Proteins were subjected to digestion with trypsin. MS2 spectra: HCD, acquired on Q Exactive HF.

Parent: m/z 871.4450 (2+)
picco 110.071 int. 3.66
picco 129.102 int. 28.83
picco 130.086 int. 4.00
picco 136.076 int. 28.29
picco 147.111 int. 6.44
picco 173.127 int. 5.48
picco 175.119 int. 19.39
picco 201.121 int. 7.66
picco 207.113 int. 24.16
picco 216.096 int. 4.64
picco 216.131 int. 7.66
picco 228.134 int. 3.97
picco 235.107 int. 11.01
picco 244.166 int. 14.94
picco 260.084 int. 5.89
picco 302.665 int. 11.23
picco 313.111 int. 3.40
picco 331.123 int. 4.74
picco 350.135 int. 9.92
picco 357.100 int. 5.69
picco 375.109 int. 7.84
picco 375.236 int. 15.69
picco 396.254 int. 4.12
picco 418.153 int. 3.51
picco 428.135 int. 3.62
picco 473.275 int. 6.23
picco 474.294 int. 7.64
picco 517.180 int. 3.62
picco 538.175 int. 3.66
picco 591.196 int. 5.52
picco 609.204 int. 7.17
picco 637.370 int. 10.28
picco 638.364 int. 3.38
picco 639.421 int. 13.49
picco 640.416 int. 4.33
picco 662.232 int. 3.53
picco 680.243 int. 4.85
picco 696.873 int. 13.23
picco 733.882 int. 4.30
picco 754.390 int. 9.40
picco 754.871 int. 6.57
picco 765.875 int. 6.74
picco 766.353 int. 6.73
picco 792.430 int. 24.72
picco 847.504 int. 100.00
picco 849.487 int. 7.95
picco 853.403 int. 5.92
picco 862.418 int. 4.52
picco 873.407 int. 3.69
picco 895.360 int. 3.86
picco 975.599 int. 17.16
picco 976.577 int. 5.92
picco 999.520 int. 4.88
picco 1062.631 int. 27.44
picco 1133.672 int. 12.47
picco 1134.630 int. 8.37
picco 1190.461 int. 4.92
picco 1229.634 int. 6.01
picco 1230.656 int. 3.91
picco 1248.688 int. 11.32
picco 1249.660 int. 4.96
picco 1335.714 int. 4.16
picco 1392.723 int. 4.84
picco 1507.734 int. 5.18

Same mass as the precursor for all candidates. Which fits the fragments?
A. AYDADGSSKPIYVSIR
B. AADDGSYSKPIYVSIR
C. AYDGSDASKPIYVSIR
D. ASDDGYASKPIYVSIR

(C)

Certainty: 0.99
Fragment ions: 847.504 is y7; 136.076 is Y immonium; 1062.631 is y9; 207.113 is a2; 175.119 is y1; 975.599 is y8; 375.236 is y3; 696.873 is y13^2+; 1133.672 is y10; 1248.688 is y11; 235.107 is b2; 637.370 is y5; 350.135 is b3; 754.390 is y14^2+; 609.204 is b6; 473.275 is int. PIYV; 591.196 is b6-18; 680.243 is b7; 1392.723 is y13; 331.123 is int. GSDA; 1335.714 is y12; 662.232 is b7-18